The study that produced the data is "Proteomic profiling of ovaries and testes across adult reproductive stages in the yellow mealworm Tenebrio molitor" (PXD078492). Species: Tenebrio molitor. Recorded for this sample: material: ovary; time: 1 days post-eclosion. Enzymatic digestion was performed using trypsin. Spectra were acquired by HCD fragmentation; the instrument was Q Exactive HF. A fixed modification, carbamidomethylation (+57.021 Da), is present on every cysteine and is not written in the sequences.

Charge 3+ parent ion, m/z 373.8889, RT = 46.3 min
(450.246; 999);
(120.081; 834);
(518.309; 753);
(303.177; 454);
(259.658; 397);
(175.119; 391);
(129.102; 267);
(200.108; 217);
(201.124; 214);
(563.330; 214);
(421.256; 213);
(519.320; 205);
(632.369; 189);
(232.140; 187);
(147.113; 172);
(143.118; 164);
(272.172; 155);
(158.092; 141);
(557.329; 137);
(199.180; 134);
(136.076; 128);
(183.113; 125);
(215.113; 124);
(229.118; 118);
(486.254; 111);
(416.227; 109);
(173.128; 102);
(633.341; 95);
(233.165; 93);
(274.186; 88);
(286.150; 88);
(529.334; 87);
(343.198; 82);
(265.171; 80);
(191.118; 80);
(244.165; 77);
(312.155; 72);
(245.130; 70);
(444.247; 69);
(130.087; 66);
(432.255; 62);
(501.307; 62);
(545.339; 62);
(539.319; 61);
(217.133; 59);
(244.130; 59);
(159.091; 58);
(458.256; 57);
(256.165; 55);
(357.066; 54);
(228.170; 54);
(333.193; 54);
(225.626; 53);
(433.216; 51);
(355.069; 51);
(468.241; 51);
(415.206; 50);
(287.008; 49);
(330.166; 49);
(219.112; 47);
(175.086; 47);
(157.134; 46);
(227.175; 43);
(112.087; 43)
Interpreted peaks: 112.087 is imm. R-NH3; 120.081 is imm. F; 158.092 is y1-NH3; 175.119 is y1; 191.118 is int(FA-CO); 199.180 is int(II-CO); 215.113 is y2-NH3; 219.112 is int(FA); 225.626 is y4++; 227.175 is int(II); 228.170 is b2; 232.140 is y2; 244.130 is int(KD); 286.150 is y3-NH3; 303.177 is y3; 312.155 is int(DTI-H2O); 330.166 is int(DTI); 343.198 is b3; 433.216 is y4-NH3; 444.247 is b4; 450.246 is y4; 529.334 is a5; 539.319 is b5-H2O; 557.329 is b5; 563.330 is y5
Sequence: VKDTIIFAGR (confidence 98%)
Modifications: none; Molecular formula: C51H86N14O14; Explained intensity: 48%; Precursor neutral mass: 1118.645 Da; Stretches of unproven order: V1-K2